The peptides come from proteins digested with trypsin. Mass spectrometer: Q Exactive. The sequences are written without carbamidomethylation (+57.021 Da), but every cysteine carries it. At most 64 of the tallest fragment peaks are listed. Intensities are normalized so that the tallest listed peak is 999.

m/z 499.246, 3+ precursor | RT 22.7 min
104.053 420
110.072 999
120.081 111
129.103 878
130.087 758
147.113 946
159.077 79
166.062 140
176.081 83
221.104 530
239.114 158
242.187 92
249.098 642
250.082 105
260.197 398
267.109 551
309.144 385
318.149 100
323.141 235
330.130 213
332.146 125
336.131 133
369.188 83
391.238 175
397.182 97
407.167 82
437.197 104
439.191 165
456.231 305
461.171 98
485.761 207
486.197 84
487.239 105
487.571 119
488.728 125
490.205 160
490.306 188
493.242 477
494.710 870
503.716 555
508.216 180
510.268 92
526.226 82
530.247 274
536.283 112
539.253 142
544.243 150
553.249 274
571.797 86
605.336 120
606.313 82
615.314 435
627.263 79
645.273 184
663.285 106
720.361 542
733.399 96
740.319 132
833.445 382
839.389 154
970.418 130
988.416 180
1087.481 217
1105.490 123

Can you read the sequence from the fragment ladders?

Neutral mass 1494.716 Da (precursor m/z 499.246, 3+).

Stepping through the y ions from the C-terminus, beginning from water plus a proton (19.018):
y1 147.113: +128.095 = K
y2 260.197: +113.084 = L/I
y3 391.238: +131.041 = M
y4 490.306: +99.068 = V
y5 605.336: +115.030 = D
y6 720.361: +115.025 = D
y7 833.445: +113.084 = L/I
The gap from the last y ion to the whole peptide (MH+) is 662.28, which corresponds to a gap of unknown composition

The b-ion series, read from the N-terminus, with a start of 1.007 (one proton):
b2 267.109: +266.102 = possibly E + H
b 526.226: +259.117 = possibly C(+57.02) + V, or K + M, or M + Q
b 663.285: +137.059 = H
b 1105.490: +442.205 = a gap of unknown composition
How far from the last b ion to MH+ minus water? 372.22 = a gap of unknown composition

Combined: <266.102><259.117>HLDDVMLK. These steps give only the mass of each gap. L stands for leucine or isoleucine, which have the same mass.

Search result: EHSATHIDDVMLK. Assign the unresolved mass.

- EH: calculated 266.102, observed 266.102
- SAT: calculated 259.117, observed 259.117
Calculated mass 1494.714 Da; observed 1494.716 Da.

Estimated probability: 0.99
Peak labels:
  110.07 H immonium
  147.11 y1
  129.10 y1-18
  494.71 b9-18(2+)
  130.09 y1-17
  249.10 b2-18
  503.72 b9(2+)
  267.11 b2
  720.36 y6
  493.24 precursor-18(3+)
  615.31 y11(2+)
  104.05 M immonium
  260.20 y2
  833.45 y7
  456.23 y12(3+)
  553.25 b10(2+)
  323.14 b6-18(2+)
  1087.48 b10-18
  330.13 int DDV
  485.76 y8(2+)
  490.31 y4
  645.27 b6-18
  988.42 b9-18
  508.22 b5-18
  391.24 y3
  239.11 a2
  544.24 b10-18(2+)
  336.13 b3-18
  332.15 b6(2+)
  1105.49 b10
  605.34 y5
  536.28 y9(2+)
  663.29 b6
  437.20 b8-18(2+)
  461.17 int DDVM
  397.18 int HSAT
  242.19 y2-18
  571.80 y10(2+)
  606.31 y11-18(2+)
  407.17 b4-18
  526.23 b5
  159.08 int SA